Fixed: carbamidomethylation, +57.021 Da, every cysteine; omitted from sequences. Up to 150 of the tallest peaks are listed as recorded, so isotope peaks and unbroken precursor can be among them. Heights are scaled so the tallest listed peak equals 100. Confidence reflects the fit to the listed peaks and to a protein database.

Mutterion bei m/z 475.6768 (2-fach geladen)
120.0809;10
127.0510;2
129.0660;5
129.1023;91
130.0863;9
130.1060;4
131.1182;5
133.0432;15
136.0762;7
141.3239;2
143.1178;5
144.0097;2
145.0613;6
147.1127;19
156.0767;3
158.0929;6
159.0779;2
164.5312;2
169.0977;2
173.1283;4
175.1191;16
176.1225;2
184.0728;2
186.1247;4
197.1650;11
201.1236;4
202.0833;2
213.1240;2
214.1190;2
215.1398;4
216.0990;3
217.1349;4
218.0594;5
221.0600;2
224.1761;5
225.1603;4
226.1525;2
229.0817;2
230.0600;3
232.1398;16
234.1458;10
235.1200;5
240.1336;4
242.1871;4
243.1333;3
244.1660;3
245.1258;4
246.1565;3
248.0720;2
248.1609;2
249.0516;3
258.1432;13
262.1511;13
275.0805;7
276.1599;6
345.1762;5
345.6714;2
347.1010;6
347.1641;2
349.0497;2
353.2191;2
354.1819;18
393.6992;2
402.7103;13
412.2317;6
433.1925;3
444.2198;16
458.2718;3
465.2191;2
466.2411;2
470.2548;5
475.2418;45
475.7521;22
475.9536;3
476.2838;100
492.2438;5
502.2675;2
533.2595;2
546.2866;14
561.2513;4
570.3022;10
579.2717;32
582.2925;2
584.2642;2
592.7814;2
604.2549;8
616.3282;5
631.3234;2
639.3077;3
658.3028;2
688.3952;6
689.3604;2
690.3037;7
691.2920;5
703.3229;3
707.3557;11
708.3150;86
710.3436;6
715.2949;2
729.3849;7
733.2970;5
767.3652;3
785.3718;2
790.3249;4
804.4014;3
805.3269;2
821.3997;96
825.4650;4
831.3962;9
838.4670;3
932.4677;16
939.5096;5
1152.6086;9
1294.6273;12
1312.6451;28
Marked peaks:
175.1191,y1
232.1398,y2
347.1641,y3
444.2198,y4
604.2549,y5
733.2970,y6
790.3249,y7
218.0594,b2
347.1010,b3
158.0929,y1-NH3
715.2949,y6-H2O
133.0432,a1
176.1225,y1+i
First choice: CGQ[Deamidated]CPDGR
Confidence: 0.90
Calculated monoisotopic mass: 949.3382 Da
Error: +0.9 ppm
Explained intensity: 10%
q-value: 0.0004
Source protein: Agrin (AGRN, O00468)
Residues: 877-884
Precursor neutral mass: 949.339 Da
Order taken from the database: none

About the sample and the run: Taxon: Homo sapiens. The proteins had been digested by trypsin.